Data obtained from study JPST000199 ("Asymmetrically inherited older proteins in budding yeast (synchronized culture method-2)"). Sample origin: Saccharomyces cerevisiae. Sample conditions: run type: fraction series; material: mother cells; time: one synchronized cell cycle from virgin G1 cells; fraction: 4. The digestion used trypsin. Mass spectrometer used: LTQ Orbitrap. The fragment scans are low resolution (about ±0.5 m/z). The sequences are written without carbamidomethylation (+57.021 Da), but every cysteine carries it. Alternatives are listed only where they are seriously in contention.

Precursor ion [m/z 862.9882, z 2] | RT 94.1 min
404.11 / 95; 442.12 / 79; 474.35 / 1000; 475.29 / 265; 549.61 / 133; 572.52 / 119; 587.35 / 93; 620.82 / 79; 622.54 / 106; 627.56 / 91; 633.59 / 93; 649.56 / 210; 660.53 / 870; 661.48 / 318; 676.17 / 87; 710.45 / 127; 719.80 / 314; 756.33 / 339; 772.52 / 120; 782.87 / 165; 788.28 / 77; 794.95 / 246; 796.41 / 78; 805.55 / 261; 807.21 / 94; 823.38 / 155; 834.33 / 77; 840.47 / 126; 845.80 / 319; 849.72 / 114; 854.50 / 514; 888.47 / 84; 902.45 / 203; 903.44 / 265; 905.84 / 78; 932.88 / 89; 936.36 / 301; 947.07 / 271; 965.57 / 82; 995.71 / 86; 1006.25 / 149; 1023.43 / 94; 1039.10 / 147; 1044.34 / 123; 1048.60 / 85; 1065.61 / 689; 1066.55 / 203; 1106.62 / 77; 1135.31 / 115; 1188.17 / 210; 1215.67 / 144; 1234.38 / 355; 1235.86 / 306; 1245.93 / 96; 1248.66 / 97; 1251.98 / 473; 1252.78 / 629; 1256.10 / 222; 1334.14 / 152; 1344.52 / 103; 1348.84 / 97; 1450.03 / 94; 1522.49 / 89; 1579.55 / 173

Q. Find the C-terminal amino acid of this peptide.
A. Alanine, A.

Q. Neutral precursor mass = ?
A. (m/z − 1.00728) × 2 = 1723.962 Da.

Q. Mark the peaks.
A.
710.45 → y7
823.38 → y8 +L
936.36 → y9 +L
1065.61 → y10 +E
660.53 → b5
902.45 → b7 +EL
1235.86 → b10 +LGY
1450.03 → b12 +TL
796.41 → y14-H2O++
772.52 → b6-NH3
805.55 → y14++ or y8-H2O
661.48 → b5 13C
1066.55 → y10 13C

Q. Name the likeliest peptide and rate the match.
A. DTR(+6.02)FK(+6.02)ELLGYTLVSA - 0.99

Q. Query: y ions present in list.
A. y7, y8, y9 and y10.

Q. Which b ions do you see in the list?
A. b5, b7, b10 and b12.

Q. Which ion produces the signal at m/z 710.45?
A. Ion: y7. m/z: 710.45. Corresponds to the last 7 residues (GYTLVSA), charge 1+.